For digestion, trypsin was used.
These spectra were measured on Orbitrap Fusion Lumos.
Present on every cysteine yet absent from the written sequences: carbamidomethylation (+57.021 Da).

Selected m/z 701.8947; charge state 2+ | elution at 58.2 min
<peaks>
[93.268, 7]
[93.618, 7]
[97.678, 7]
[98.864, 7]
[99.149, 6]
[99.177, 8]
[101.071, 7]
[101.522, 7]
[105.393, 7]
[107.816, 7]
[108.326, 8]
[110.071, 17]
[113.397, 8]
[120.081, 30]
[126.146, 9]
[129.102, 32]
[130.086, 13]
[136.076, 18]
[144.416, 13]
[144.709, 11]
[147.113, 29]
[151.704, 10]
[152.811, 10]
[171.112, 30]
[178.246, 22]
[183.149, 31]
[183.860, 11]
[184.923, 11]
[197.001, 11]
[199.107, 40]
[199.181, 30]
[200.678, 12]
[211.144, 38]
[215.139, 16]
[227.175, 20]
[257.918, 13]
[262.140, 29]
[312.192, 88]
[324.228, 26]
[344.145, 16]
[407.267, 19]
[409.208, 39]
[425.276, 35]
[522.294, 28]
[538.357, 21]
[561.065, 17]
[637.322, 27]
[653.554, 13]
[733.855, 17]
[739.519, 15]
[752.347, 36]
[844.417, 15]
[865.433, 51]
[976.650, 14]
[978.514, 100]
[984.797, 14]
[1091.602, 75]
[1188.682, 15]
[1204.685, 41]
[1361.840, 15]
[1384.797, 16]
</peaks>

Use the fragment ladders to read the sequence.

A neutral mass of 1401.775 Da follows from the precursor at m/z 701.8947 with charge 2+.

y-ion ladder, read starting at the C-terminus, from H2O plus a proton (19.018):
y1 147.113: +128.095 = K
y2 262.140: +115.027 = D
y3 409.208: +147.068 = F
y4 522.294: +113.086 = L/I
y5 637.322: +115.028 = D
y6 752.347: +115.025 = D
y7 865.433: +113.086 = L/I
y8 978.514: +113.081 = L/I
y9 1091.602: +113.088 = L/I
y10 1204.685: +113.083 = L/I
Gap from the last y ion to MH+: 198.10 = tentatively P + T, order unknown

Stepping through the b ions from the N-terminus, beginning from a proton (1.007):
b2 199.107: +198.100 = tentatively P + T, order unknown
b3 312.192: +113.085 = L/I
b4 425.276: +113.084 = L/I
b5 538.357: +113.081 = L/I

Combined: {198.100}LLLLDDLFDK. These steps give only the mass of each gap. L stands for leucine or isoleucine, which have the same mass.

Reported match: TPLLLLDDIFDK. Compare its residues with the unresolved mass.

198.100: TP, 198.100 by calculation
Peptide mass: 1401.776 Da (calculated).

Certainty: near certain
Annotated peaks: 147.113 is y_1 | 262.140 is y_2 | 409.208 is y_3 | 522.294 is y_4 | 637.322 is y_5 | 752.347 is y_6 | 865.433 is y_7 | 978.514 is y_8 | 1091.602 is y_9 | 1204.685 is y_10 | 199.107 is b_2 | 312.192 is b_3 | 425.276 is b_4 | 538.357 is b_5 | 129.102 is y_1-H2O | 130.086 is y_1-NH3 | 407.267 is b_4-H2O | 171.112 is a_2 | 183.149 is int PL-CO | 199.181 is int LL-CO | 211.144 is int PL | 227.175 is int LL | 324.228 is int PLL | 344.145 is int LDD | 120.081 is F immonium